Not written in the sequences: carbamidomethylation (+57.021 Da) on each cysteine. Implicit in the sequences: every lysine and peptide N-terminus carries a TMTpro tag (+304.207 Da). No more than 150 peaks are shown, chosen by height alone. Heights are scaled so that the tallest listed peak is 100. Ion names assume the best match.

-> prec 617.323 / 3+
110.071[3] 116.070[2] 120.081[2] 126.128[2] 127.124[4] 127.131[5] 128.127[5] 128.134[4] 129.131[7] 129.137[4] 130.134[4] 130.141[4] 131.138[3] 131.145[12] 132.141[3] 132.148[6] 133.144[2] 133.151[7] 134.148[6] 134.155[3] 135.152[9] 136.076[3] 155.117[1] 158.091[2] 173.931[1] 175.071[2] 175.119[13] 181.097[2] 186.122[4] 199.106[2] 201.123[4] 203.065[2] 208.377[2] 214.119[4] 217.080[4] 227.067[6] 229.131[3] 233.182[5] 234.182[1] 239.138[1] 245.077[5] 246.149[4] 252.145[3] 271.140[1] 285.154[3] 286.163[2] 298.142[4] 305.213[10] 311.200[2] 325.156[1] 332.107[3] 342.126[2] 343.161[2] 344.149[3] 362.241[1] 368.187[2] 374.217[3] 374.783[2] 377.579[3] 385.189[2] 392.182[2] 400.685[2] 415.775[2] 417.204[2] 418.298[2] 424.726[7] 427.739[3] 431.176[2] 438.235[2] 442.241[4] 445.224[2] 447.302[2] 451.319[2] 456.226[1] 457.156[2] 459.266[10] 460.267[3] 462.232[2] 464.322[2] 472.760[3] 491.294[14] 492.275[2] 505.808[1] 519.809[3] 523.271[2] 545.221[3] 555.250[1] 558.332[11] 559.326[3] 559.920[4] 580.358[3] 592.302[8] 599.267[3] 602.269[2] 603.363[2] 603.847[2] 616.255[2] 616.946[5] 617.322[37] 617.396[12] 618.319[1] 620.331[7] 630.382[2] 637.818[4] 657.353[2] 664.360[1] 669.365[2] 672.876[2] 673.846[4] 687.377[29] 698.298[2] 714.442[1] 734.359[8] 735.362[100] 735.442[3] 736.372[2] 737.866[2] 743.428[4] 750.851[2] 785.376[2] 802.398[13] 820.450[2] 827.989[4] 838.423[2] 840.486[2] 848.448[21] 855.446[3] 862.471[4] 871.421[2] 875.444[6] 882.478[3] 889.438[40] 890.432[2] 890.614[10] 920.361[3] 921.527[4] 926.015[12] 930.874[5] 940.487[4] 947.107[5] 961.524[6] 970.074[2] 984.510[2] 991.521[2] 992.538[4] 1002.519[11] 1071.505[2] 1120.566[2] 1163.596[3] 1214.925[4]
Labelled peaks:
m/z 735.36: b3
m/z 889.44: y8
m/z 617.32: p^3
m/z 687.38: y6
m/z 848.45: b4
m/z 491.29: b1
m/z 802.40: y7
m/z 175.12: y1
m/z 131.15: reporter
m/z 558.33: y5
m/z 1002.52: y9
m/z 305.21: cleaved tag
m/z 459.27: y4
m/z 135.15: reporter
m/z 133.15: reporter
m/z 620.33: b2
m/z 129.13: reporter
m/z 227.07: internal-ED-H2O
m/z 961.52: b5
m/z 132.15: reporter
m/z 134.15: reporter
m/z 127.13: reporter
m/z 245.08: internal-ED
m/z 128.13: reporter
m/z 128.13: reporter
m/z 130.13: reporter
m/z 214.12: internal-VN
m/z 201.12: internal-LS
m/z 217.08: internal-ED-CO
m/z 442.24: y4-NH3
m/z 130.14: reporter
m/z 127.12: reporter
m/z 129.14: reporter
m/z 186.12: internal-VN-CO
m/z 131.14: reporter
m/z 1163.60: b7
m/z 132.14: reporter
m/z 285.15: internal-NVA
m/z 229.13: y2-NH3
m/z 332.11: internal-SDE
m/z 134.16: reporter
m/z 460.27: y4 13C
m/z 203.07: internal-SD
m/z 820.45: a4
m/z 175.07: internal-SD-CO
m/z 984.51: y9-H2O
m/z 133.14: reporter
m/z 871.42: y8-H2O
m/z 445.22: y8^2
m/z 126.13: reporter
m/z 669.37: y6-H2O
m/z 785.38: y7-NH3
m/z 431.18: internal-SDEV
m/z 158.09: y1-NH3
m/z 343.16: internal-EVN
Possible peptides:
1) WEDILSDEVNVAR (confidence 99%)
Mods: only the fixed ones | Elemental formula: C75[13C]7H129N19[15N]2O27 | Calculated monoisotopic mass: 1848.9542 Da | Backbone bonds with an ion: 10 of 12 | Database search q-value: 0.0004 | Source protein: Cartilage acidic protein 1 (CRTAC1, Q9NQ79) | Protein positions: 157-169 | Protein's organism: Homo sapiens | Order taken from the database: N10-A12

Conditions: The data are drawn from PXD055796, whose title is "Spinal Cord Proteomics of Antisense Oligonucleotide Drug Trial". The sample under study is from Homo sapiens. The sample: run type: fraction series; material: spinal cord tissue; extract: high-pH reversed-phase peptide fraction; fraction: 58. Digestion of the proteins employed trypsin. Instrument = Orbitrap Astral; fragmentation = HCD.